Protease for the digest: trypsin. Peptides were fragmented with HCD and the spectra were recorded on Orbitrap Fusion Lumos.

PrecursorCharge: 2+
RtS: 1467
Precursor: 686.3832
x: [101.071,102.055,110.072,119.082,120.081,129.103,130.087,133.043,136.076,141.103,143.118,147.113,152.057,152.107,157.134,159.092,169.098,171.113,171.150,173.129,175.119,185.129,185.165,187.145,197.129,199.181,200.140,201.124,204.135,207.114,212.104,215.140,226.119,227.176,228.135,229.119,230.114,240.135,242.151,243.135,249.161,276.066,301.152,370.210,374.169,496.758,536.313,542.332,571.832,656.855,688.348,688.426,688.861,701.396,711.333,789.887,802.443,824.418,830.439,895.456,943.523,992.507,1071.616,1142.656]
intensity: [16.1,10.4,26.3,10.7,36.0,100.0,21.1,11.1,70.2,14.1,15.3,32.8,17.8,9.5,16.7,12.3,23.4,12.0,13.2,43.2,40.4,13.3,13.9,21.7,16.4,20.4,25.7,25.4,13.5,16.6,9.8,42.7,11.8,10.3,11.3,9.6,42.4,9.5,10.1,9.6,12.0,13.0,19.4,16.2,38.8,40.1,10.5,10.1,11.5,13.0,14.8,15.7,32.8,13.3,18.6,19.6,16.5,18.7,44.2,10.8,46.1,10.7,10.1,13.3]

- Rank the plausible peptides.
  TQAKLEEAAAALR
Assignment confidence: very strong
Alternative assignments: none

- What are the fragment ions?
  101.071 is imm(Q), 102.055 is imm(E), 175.119 is y1, 212.104 is b2-H2O, 230.114 is b2, 301.152 is b3, 536.313 is y10++, 542.332 is b5, 571.832 is y11++, 701.396 is y7, 830.439 is y8, 943.523 is y9, 1071.616 is y10, 1142.656 is y11